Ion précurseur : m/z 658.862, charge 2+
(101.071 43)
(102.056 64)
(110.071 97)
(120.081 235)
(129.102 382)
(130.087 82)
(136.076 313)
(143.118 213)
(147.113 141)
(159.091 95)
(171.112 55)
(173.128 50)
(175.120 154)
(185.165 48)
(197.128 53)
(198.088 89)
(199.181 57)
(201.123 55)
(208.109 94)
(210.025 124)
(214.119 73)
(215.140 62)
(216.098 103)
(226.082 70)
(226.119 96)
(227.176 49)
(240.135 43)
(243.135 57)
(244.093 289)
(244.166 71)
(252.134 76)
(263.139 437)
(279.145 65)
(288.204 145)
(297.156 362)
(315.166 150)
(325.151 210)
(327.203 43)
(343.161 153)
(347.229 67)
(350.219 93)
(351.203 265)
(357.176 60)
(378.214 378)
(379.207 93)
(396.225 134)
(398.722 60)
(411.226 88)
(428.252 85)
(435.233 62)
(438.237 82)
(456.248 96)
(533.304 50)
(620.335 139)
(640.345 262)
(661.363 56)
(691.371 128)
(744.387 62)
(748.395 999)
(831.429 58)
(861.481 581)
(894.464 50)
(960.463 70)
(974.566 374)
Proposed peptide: EGGVLLGASSLTGR
P(correct): 0.99
Elemental formula: C55H97N17O20
Calculated monoisotopic mass: 1315.7096 Da
From protein: Methylosome protein 50 (DPMN_042270, A0A9D4CZA5)
Order taken from the database: E1-G3, S10-G13
Identified fragments: 748.40 y8+; 861.48 y9+; 974.57 y10+; 244.09 b3+; 325.15 b4-H2O+; 175.12 y1+; 343.16 b4+; 315.17 a4+; 620.34 y6+; 691.37 y7+; 216.10 a3+; 456.25 b5+; 428.25 a5+; 438.24 b5-H2O+; 214.12 int. GGV; 226.08 b3-H2O+; 102.06 a1+; 533.30 y5+; 327.20 int. GGVL

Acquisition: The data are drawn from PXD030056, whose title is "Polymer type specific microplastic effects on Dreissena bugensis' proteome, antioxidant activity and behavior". This one is from Dreissena rostriformis bugensis. The sample: material: digestive gland. Digestion protease: trypsin. The experiment used Q Exactive HF-X as its mass spectrometer.